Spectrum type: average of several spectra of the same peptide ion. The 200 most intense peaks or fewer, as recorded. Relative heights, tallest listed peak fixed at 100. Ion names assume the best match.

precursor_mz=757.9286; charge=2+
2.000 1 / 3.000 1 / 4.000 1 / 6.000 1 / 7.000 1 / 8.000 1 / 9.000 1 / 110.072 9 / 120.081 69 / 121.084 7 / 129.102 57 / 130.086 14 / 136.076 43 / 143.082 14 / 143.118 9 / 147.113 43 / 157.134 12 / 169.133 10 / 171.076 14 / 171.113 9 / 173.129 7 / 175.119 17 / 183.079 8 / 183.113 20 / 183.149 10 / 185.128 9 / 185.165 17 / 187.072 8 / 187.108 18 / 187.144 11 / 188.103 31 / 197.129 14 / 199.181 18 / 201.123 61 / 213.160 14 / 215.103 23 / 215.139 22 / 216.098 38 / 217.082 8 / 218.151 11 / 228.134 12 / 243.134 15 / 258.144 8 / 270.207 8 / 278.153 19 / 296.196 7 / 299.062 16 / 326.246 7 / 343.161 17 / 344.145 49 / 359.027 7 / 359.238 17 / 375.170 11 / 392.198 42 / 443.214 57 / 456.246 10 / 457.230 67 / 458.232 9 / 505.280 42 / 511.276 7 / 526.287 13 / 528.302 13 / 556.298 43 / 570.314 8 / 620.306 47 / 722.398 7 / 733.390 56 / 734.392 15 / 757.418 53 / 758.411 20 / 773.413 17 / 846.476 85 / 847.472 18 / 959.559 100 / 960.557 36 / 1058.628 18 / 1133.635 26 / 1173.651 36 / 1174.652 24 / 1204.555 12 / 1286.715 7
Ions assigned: [(129.102, "y1-H2O"), (130.086, "y1-NH3"), (147.113, "y1"), (185.165, "int. VI-CO"), (187.108, "int. DV-CO"), (201.123, "a2"), (213.160, "int. VI"), (215.103, "int. DV"), (228.134, "int. LN"), (278.153, "y2"), (326.246, "int. VIL"), (343.161, "int. DLN"), (344.145, "int. DID"), (375.170, "y3-NH3"), (392.198, "y3"), (443.214, "int. DIDV"), (456.246, "int. LDLN"), (457.230, "b4"), (458.232, "b4 13C"), (505.280, "y4"), (528.302, "a5"), (556.298, "b5"), (620.306, "y5"), (733.390, "y6"), (734.392, "y6 13C"), (846.476, "y7"), (847.472, "y7 13C"), (959.559, "y8"), (960.557, "y8 13C"), (1058.628, "y9"), (1173.651, "y10"), (1174.652, "y10 13C")]
ID: LDIDVILLDLNMK
Chance of being right: 99%
PTMs: none | Elemental formula: C68H119N15O21S | Backbone bonds with an ion: 10 of 12 | Order not shown by the fragments: L1-I3

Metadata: The sample is from Escherichia coli. Method used for fragmentation: HCD.